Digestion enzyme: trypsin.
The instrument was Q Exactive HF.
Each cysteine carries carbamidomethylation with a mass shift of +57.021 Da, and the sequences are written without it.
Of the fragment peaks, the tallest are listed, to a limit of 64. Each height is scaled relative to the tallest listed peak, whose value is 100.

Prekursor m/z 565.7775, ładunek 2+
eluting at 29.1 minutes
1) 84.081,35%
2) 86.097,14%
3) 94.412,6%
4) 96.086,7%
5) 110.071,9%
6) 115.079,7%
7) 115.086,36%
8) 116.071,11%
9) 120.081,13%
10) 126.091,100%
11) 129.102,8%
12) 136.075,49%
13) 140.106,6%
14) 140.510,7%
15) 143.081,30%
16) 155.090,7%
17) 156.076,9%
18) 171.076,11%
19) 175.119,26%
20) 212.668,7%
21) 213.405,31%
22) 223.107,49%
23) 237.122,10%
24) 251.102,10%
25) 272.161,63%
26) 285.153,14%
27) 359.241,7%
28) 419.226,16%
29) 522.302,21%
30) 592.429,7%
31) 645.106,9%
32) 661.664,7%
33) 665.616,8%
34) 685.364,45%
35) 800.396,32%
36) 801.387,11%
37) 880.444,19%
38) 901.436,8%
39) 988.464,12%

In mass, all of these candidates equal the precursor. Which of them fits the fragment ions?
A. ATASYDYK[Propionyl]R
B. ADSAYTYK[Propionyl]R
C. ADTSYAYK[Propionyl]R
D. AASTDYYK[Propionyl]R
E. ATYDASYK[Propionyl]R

Candidate D. Looking at matched b and y ions, we get 4 for A, 3 for B, 3 for C, 8 for D and 3 for E.

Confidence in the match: 0.90
What each peak is:
imm Y: 136.075
y(4): 685.364
a(2): 115.086
y(5): 800.396
b(2): 143.081
y(1): 175.119
y(3): 522.302
y(7): 988.464
y(6): 901.436
y(2): 359.241